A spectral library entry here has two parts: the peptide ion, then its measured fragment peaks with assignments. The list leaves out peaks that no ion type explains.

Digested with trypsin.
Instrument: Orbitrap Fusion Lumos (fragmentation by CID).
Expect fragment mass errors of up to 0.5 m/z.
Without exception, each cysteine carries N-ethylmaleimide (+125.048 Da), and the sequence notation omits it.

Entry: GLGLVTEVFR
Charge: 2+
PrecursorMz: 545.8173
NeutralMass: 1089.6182
x: [228.16, 313.27, 322.23, 341.13, 412.18, 421.19, 440.11, 460.60, 523.12, 536.71, 550.09, 651.19, 670.13, 750.24, 769.16, 916.22, 920.42]
ab: [10.1, 22.6, 18.8, 20.2, 16.5, 14.2, 51.4, 6.9, 13.7, 43.0, 12.5, 100.0, 7.5, 95.0, 16.3, 8.6, 26.6]
label: ["b3", "a4", "y2", "b4", "a5", "y3", "b5", "y8 2+", "b6-H2O", "precursor-H2O 2+", "y4", "y5", "b7", "y6", "b8", "b9", "y8"]
Probability correct: 0.99

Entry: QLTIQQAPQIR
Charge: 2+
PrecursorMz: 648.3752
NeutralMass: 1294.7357
x: [513.12, 584.14, 639.25, 712.10, 766.18, 783.22, 840.24, 1054.36, 1121.32]
ab: [43.8, 29.0, 100.0, 17.9, 19.0, 11.1, 25.1, 8.1, 6.8]
label: ["y4", "y5 or b5", "precursor-H2O 2+", "y6 or b6", "b7-NH3", "b7", "y7", "y9", "b10"]
Probability correct: 0.95

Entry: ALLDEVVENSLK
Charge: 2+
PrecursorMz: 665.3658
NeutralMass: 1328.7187
x: [461.12, 573.18, 589.98, 641.21, 656.22, 689.21, 740.09, 788.12, 869.08, 1145.49, 1183.18]
ab: [14.8, 19.8, 26.9, 40.6, 100.0, 39.1, 20.3, 23.4, 18.5, 18.5, 15.9]
label: ["y4", "y10 2+ or y5-NH3", "y5", "b6", "precursor-H2O 2+", "y6", "b7", "y7", "b8", "y10", "b11"]
Probability correct: 0.99

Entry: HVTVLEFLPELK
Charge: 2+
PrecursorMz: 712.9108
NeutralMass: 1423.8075
x: [237.12, 486.12, 550.10, 599.51, 661.04, 703.66, 746.17, 875.29, 939.35, 988.32, 1087.54, 1188.61, 1287.60]
ab: [15.4, 32.5, 12.6, 22.3, 7.5, 25.5, 16.7, 32.0, 40.8, 18.4, 7.3, 100.0, 9.6]
label: ["b2", "y4", "b5", "y5", "b6-H2O", "precursor-H2O 2+", "y6", "y7", "b8", "y8", "y9", "y10", "y11"]
Probability correct: 0.99

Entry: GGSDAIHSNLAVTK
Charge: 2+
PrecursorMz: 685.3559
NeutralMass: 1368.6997
x: [248.19, 388.09, 426.11, 435.35, 473.18, 483.12, 501.24, 527.20, 610.09, 638.10, 645.20, 657.22, 676.13, 725.20, 732.30, 869.38, 952.32, 982.45, 1023.39, 1122.47, 1223.56]
ab: [12.2, 11.5, 19.4, 9.9, 9.8, 13.4, 12.7, 22.4, 9.5, 35.6, 14.5, 29.4, 42.8, 9.7, 53.4, 100.0, 11.4, 20.9, 17.4, 42.2, 18.2]
label: ["y2", "b5", "y8-H2O 2+", "y8 2+", "a6", "b6-H2O", "b6", "y10 2+", "a7", "b7", "y6", "y13 2+", "precursor-H2O 2+", "b8", "y7", "y8", "b10", "y9", "b11", "b12", "b13"]
Probability correct: 0.99